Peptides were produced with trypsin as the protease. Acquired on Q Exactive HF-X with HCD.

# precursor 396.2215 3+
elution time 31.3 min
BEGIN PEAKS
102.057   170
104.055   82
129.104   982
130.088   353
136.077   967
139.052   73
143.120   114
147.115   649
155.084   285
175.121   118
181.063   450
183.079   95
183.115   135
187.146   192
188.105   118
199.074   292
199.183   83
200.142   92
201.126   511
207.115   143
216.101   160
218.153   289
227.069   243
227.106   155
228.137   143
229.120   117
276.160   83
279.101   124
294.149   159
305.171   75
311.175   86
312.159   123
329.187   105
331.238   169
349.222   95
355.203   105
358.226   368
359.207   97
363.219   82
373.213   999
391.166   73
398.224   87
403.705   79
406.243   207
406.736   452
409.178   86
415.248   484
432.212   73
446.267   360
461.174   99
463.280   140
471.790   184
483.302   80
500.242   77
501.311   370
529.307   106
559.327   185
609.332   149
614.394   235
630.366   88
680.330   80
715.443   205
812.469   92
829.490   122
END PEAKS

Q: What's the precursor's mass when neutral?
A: 1185.643 Da = 3 × (m/z − 1.00728).

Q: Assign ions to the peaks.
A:
147.115 → y1+
276.160 → y2+
373.213 → y3+
501.311 → y4+
614.394 → y5+
715.443 → y6+
358.226 → y6++
829.490 → y7+
415.248 → y7++
471.790 → y8++
529.307 → y9++
129.104 → y1-H2O+
130.088 → y1-NH3+
355.203 → y3-H2O+
483.302 → y4-H2O+
349.222 → y6-H2O++
812.469 → y7-NH3+
406.243 → y7-H2O++
406.736 → y7-NH3++
463.280 → y8-NH3++
227.069 → b2-H2O+
102.057 → a1+
188.105 → int(NT-CO)
200.142 → int(LN-CO)
201.126 → int(DL-CO)
216.101 → int(NT)
227.106 → int(PE)
228.137 → int(LN)
229.120 → int(DL)
311.175 → int(LNT-H2O)
329.187 → int(LNT)

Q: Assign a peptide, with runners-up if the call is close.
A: EDLNTLKPEK
Certainty: 0.99

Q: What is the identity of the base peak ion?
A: The peak at m/z 373.213 comes from y3+, that is, the last 3 residues (PEK), charge 1+.

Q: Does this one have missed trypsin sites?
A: No missed cleavages.

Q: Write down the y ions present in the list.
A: y1, y2, y3, y4, y5, y6, y7, y8 and y9.